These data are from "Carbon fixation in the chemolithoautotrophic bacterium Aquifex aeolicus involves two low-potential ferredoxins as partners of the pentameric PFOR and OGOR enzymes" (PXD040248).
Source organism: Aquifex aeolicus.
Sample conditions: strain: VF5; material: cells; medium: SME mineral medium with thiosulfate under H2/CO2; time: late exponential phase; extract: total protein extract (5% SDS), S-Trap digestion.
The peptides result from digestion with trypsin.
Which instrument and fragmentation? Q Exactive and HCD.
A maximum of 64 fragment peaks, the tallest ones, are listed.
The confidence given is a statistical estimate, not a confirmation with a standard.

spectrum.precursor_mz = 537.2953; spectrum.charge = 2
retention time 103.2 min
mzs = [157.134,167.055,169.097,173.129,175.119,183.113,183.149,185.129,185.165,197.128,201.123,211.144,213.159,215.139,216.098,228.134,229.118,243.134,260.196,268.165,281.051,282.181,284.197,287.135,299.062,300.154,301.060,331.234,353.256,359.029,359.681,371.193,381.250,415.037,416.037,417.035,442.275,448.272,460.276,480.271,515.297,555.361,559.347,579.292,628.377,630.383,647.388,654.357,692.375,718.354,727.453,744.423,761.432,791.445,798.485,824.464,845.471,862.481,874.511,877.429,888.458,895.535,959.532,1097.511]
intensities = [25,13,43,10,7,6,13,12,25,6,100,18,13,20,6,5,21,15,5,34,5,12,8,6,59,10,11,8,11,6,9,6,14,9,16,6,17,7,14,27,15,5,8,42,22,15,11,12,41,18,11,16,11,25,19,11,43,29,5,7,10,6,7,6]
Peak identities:
260.20  y2
331.23  y3
460.28  y4
559.35  y5
630.38  y6
744.42  y7
845.47  y8
229.12  b2
201.12  a2
287.14  int TNA
300.15  int AVE
371.19  int AVEA
Leading candidate: DITNAVEALK - confident
Monoisotopic mass: 1072.5764 Da
Error: -0.4 ppm
Intensity explained: 24%
Protein: ATP synthase gamma chain (atpG, O67829)
Termini: one end was not made by the enzyme
Residues the ladder does not order: D1-I2, L9-K10